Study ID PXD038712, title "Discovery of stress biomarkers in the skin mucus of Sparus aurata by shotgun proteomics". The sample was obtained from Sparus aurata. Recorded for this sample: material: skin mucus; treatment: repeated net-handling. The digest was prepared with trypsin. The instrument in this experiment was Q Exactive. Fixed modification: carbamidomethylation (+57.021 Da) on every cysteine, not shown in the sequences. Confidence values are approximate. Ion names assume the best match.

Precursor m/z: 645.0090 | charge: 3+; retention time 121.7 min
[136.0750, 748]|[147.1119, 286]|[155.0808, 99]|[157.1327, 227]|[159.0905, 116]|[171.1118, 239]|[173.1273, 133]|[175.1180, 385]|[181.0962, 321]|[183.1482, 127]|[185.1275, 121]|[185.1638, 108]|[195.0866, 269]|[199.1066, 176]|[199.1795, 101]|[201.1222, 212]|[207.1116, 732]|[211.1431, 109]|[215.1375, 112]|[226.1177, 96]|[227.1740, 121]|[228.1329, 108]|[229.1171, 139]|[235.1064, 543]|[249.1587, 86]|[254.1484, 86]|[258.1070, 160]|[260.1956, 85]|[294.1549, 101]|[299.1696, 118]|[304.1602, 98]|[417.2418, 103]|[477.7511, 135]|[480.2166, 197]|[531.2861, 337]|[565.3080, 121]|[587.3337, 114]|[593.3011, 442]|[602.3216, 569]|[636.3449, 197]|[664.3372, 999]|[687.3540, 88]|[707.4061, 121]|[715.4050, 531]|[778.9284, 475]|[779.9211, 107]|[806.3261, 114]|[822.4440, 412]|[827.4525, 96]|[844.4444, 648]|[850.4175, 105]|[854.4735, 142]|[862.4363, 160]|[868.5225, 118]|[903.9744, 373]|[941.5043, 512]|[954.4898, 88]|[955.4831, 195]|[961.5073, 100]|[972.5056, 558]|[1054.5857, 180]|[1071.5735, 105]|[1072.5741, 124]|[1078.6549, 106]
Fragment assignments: 175.1180 is y1 +R; 304.1602 is y2 +E; 417.2418 is y3 +L; 531.2861 is y4 +N; 602.3216 is y5 +A; 715.4050 is y6 +L; 844.4444 is y7 +E; 972.5056 is y8 +Q; 1071.5735 is y9 +V; 195.0866 is b2 +GH; 294.1549 is b3 +V; 480.2166 is b5 +DA; 593.3011 is b6 +L; 664.3372 is b7 +A; 862.4363 is b9 +PT; 961.5073 is b10 +V; 954.4898 is y8-H2O; 955.4831 is y8-NH3; 477.7511 is y8-H2O²⁺; 565.3080 is a6; 636.3449 is a7; 157.1327 is internal AL-CO; 171.1118 is internal PT-CO; 173.1273 is internal TV-CO; 181.0962 is internal PT-H2O; 185.1275 is internal AL; 199.1066 is internal PT; 201.1222 is internal TV; 228.1329 is internal VQ; 258.1070 is internal QE; 299.1696 is internal LAN; 1072.5741 is y9 isotope
Shortlist:
1. GHVDALAPTVQELANLER, 0.99
Chemical formula: C83H137N25O28
Theoretical neutral mass: 1932.0065 Da
Mass error: -0.7 ppm
Taxon: Sparus aurata
Measured neutral mass: 1932.005 Da